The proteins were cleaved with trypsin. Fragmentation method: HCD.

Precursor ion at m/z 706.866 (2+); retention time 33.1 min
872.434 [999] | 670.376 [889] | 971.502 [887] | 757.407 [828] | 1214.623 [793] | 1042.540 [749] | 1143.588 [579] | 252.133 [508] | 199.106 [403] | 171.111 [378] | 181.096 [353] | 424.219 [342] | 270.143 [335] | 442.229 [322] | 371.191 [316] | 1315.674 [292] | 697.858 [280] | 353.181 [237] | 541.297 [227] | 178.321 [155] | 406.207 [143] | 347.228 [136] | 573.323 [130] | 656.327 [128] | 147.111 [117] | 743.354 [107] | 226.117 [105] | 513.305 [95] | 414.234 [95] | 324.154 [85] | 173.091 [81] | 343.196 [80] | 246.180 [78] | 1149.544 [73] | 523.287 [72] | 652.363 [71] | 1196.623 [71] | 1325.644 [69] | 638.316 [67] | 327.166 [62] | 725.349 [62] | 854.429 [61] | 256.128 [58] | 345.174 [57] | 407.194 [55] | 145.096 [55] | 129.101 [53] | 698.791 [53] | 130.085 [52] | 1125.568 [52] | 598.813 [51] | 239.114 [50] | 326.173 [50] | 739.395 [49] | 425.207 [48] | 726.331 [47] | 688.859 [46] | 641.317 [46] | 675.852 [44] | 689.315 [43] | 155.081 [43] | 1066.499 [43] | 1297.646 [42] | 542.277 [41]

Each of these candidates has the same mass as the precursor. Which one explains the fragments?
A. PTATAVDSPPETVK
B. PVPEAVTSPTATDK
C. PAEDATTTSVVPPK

Candidate A: PTATAVDSPPETVK. b and y ions matched in the spectrum: 20 for A, 2 for B and 2 for C.

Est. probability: 0.99
Peak annotations: 147.11: y1+, 246.18: y2+, 347.23: y3+, 573.32: y5+, 670.38: y6+, 757.41: y7+, 872.43: y8+, 971.50: y9+, 1042.54: y10+, 1143.59: y11+, 1214.62: y12+, 1315.67: y13+, 199.11: b2+, 270.14: b3+, 371.19: b4+, 442.23: b5+, 541.30: b6+, 656.33: b7+, 743.35: b8+, 1066.50: b11+, 129.10: y1-H2O+, 130.09: y1-NH3+, 652.36: y6-H2O+, 739.40: y7-H2O+, 854.43: y8-H2O+, 1125.57: y11-H2O+, 1196.62: y12-H2O+, 598.81: y12-H2O++, 181.10: b2-H2O+, 252.13: b3-H2O+, 353.18: b4-H2O+, 424.22: b5-H2O+, 523.29: b6-H2O+, 638.32: b7-H2O+, 725.35: b8-H2O+, 1149.54: b12-H2O+, 171.11: a2+, 343.20: a4+, 414.23: a5+, 513.31: a6+, 697.86: precursor-H2O++, 145.10: TA-CO internal, 155.08: TA-H2O internal, 173.09: TA internal, 324.15: PPE internal, 345.17: TATA internal